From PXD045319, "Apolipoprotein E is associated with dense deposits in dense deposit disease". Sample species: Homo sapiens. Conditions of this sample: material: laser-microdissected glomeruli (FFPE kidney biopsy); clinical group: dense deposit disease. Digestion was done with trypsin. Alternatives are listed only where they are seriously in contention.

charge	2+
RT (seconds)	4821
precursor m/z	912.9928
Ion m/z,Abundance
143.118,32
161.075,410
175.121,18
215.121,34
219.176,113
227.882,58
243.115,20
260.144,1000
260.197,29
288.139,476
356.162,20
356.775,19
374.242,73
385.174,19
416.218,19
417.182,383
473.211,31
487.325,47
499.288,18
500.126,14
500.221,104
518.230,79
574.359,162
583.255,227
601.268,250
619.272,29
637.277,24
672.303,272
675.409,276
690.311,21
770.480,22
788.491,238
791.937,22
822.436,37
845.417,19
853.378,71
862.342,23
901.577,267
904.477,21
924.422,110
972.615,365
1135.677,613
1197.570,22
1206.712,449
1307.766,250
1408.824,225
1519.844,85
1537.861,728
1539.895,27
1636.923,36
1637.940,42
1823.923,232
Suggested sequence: [+57.0215]-MVETTAYALLTSLNLK - 0.80; or M[+57.0215]VETTAYALLTSLNLK - 0.10
The doubt is over which residue is modified.
Precursor neutral mass: 1823.971 Da
Ions assigned (top candidate):
161.075 a1
260.144 a2
260.197 y2
288.139 b2
374.242 y3
416.218 int(TSLN)
417.182 b3
487.325 y4
500.221 b4-H2O
518.230 b4
574.359 y5
601.268 b5-H2O
619.272 b5
672.303 b6-H2O
675.409 y6
690.311 b6
770.480 y7-H2O
788.491 y7
853.378 b7
901.577 y8
904.477 precursor-NH3++
924.422 b8
972.615 y9
1135.677 y10
1206.712 y11
1307.766 y12
1408.824 y13
1519.844 y14-H2O
1537.861 y14
1636.923 y15
1637.940 y15 iso1